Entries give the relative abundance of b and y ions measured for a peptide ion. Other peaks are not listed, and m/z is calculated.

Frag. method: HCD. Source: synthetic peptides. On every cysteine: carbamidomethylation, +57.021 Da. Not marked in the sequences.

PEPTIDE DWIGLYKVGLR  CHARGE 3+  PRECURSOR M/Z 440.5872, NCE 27
(175.119, 3) [y1]
(286.698, 2) [y5^2]
(302.114, 32) [b2]
(345.224, 11) [y3]
(368.229, 10) [y6^2]
(424.771, 7) [y7^2]
(444.293, 19) [y4]
(453.282, 77) [y8^2]
(509.824, 100) [y9^2]
(572.388, 11) [y5]
(602.864, 2) [y10^2]
(735.451, 10) [y6]
(848.535, 1) [y7]
(905.557, 3) [y8]

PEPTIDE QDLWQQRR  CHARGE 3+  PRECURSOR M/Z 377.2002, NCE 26
(175.119, 7) [y1]
(230.143, 5) [y3^2]
(294.172, 34) [y4^2]
(387.212, 100) [y5^2]
(443.754, 51) [y6^2]
(459.279, 1) [y3]
(478.241, 4) [b7^2]
(501.267, 25) [y7^2]

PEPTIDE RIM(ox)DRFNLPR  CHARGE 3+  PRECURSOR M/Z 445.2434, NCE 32
(136.589, 2) [y2^2]
(175.119, 32) [y1]
(193.132, 1) [y3^2]
(270.192, 12) [b2]
(272.172, 42) [y2]
(323.687, 4) [y5^2]
(344.682, 9) [b5^2]
(385.256, 23) [y3]
(401.738, 100) [y6^2]
(417.228, 8) [b3]
(459.251, 12) [y7^2]
(475.237, 24) [b7^2]
(499.299, 33) [y4]
(531.779, 15) [b8^2]
(532.255, 14) [b4]
(532.769, 7) [y8^2]
(580.306, 4) [b9^2]
(589.311, 11) [y9^2]
(646.367, 22) [y5]

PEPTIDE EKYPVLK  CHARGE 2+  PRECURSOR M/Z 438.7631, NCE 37
(147.113, 81) [y1]
(228.663, 2) [y4^2]
(258.145, 11) [b2]
(260.197, 100) [y2]
(359.265, 18) [y3]
(421.208, 21) [b3]
(456.318, 88) [y4]
(518.261, 3) [b4]
(617.329, 4) [b5]
(619.381, 38) [y5]

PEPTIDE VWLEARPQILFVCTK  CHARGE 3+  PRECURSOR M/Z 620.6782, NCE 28
(147.113, 1) [y1]
(248.160, 2) [y2]
(286.155, 24) [b2]
(399.239, 2) [b3]
(408.191, 4) [y3]
(507.260, 2) [y4]
(631.358, 1) [y10^2]
(654.328, 3) [y5]
(666.876, 14) [y11^2]
(731.398, 31) [y12^2]
(767.412, 2) [y6]
(787.940, 100) [y13^2]
(880.979, 12) [y14^2]

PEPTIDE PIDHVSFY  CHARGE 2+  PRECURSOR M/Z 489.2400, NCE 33
(182.081, 100) [y1]
(211.144, 7) [b2]
(232.119, 10) [b4^2]
(281.653, 22) [b5^2]
(325.169, 75) [b6^2]
(326.171, 24) [b3]
(329.150, 42) [y2]
(398.703, 6) [b7^2]
(416.182, 2) [y3]
(463.230, 98) [b4]
(562.298, 34) [b5]
(649.330, 49) [b6]
(652.309, 4) [y5]
(767.336, 5) [y6]
(796.399, 9) [b7]
(880.420, 6) [y7]

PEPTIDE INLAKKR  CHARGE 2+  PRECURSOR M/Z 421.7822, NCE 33
(175.119, 55) [y1]
(228.134, 67) [b2]
(251.677, 3) [y4^2]
(303.214, 15) [y2]
(308.219, 21) [y5^2]
(341.218, 9) [b3]
(365.240, 51) [y6^2]
(431.309, 29) [y3]
(502.346, 100) [y4]
(615.430, 93) [y5]
(729.473, 82) [y6]